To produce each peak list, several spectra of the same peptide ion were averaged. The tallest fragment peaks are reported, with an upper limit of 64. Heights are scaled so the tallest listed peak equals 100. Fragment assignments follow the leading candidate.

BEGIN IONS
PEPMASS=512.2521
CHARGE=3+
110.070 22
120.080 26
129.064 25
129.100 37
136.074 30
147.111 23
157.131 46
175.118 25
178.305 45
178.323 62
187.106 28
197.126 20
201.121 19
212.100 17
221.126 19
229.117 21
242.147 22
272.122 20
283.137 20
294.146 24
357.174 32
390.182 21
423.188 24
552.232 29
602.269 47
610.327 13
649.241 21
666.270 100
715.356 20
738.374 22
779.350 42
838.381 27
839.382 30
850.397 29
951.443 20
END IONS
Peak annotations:
129.06  b_2
129.10  y_1-H2O
147.11  y_1
201.12  internal LD-CO
212.10  y_3++
229.12  internal LD
242.15  b_3
272.12  internal DVG
294.15  y_2
357.17  b_4
390.18  y_6++
423.19  y_3
552.23  y_4
602.27  y_5-CH4SO
649.24  y_5-NH3
666.27  y_5
715.36  y_6-CH4SO
738.37  b_9-H2O
779.35  y_6
850.40  y_7
951.44  y_8
Likeliest peptide: GALDVGATAINEEM[Oxidation]K (very high)
Modifications: oxidation on M14; Calculated mass: 1533.7345 Da; Source protein: NADP-dependent malic enzyme (maeB, P76558); Protein's organism: Escherichia coli; Residues whose order the peaks leave open: G1-A2, V5-A7

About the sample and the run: Sample organism: Escherichia coli. Fragmented by HCD.